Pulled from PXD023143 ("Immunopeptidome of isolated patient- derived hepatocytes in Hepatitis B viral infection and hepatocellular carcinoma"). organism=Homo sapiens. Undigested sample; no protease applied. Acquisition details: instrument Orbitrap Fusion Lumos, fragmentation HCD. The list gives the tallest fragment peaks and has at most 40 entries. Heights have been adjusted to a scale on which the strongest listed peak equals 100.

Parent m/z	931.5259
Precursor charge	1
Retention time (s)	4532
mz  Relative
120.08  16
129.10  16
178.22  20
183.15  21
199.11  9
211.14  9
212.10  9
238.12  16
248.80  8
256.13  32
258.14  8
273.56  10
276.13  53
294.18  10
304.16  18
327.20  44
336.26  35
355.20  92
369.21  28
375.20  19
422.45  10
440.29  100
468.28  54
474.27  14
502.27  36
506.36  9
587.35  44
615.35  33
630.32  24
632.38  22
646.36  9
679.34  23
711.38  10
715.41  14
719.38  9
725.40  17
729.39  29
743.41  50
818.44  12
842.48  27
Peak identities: {"818.44": "y8", "211.14": "b2", "369.21": "b4", "468.28": "b5", "615.35": "b6", "743.41": "b7", "842.48": "b8", "725.40": "b7-H2O", "183.15": "a2", "440.29": "a5", "587.35": "a6", "715.41": "a7", "238.12": "internal PTG-H2O", "256.13": "internal PTG", "258.14": "internal TGV", "304.16": "internal GVF", "355.20": "internal PTGV", "375.20": "internal VFQ", "474.27": "internal VFQV", "502.27": "internal PTGVF", "630.32": "internal PTGVFQ", "120.08": "imm F"}
Peptide call: LPTGVFQVA
Posterior probability: 0.99
Competing matches: none in contention
PTMs: none
Formula: C44H70N10O12
Mass error: +1.2 ppm
Share of listed intensity explained: 67%
Bonds covered: 7 of 8
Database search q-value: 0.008